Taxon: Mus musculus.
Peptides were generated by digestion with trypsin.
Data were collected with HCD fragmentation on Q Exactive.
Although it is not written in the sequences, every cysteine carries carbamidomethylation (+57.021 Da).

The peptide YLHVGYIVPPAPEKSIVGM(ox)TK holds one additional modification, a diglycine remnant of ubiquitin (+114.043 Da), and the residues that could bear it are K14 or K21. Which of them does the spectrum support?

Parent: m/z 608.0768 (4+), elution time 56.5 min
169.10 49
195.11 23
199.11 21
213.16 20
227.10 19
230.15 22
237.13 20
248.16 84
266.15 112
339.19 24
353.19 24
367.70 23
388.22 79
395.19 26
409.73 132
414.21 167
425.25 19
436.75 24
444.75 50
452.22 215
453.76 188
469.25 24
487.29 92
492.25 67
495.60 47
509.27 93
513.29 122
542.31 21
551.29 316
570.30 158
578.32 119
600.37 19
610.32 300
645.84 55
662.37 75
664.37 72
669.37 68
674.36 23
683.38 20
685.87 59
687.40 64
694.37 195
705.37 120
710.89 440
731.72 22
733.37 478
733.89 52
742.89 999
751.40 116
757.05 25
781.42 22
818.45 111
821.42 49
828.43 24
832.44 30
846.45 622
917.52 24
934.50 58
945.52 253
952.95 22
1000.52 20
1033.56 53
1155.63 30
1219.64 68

The position is K14, as in YLHVGYIVPPAPEK(gg)SIVGM(ox)TK. Evidence: y4 at 452.22, y5 at 551.29 and y7 at 751.40. Fits K14. Does not fit K21.

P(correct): 0.99
Marked peaks: 169.10 int. PA; 195.11 int. PP; 199.11 int. PE-CO; 213.16 int. IV; 227.10 int. PE; 230.15 y2-H2O; 237.13 int. HV; 248.16 y2; 266.15 int. PPA; 367.70 y7-NH3++; 388.22 y4-CH4SO; 395.19 y3; 414.21 b3; 452.22 y4; 487.29 y5-CH4SO; 492.25 int. PPAPE; 495.60 y13+++; 513.29 b4; 542.31 a5; 551.29 y5; 570.30 b5; 578.32 y10-CH4SO++; 600.37 y6-CH4SO; 610.32 y10++; 645.84 y11++; 662.37 y12-CH4SO++; 664.37 y6; 687.40 y7-CH4SO; 694.37 y12++; 705.37 a6; 710.89 y13-CH4SO++; 733.37 b6; 733.89 y13-H2O++; 742.89 y13++; 751.40 y7; 818.45 a7; 846.45 b7; 945.52 b8; 1155.63 y10-CH4SO; 1219.64 y10